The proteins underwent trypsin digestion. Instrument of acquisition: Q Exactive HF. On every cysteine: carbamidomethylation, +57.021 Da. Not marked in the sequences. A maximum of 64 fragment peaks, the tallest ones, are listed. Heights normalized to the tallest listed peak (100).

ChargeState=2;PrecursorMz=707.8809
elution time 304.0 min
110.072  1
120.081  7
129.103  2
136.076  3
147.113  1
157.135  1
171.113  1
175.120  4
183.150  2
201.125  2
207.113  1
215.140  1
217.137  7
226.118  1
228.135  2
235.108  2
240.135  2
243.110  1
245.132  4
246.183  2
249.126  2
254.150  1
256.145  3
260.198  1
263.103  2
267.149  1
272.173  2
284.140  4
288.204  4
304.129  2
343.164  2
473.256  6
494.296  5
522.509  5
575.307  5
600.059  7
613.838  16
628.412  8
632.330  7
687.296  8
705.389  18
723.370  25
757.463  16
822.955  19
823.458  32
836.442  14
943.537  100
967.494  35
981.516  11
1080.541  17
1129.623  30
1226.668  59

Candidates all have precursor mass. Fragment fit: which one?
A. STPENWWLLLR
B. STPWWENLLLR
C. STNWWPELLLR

B. b and y ions matched in the spectrum: 5 for A, 8 for B and 4 for C.

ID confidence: firm, 99%
Annotation:
175.120	y1
288.204	y2
628.412	y5
757.463	y6
943.537	y7
1129.623	y8
1226.668	y9
613.838	y9(2+)
228.135	int NL
256.145	int PW-28
284.140	int PW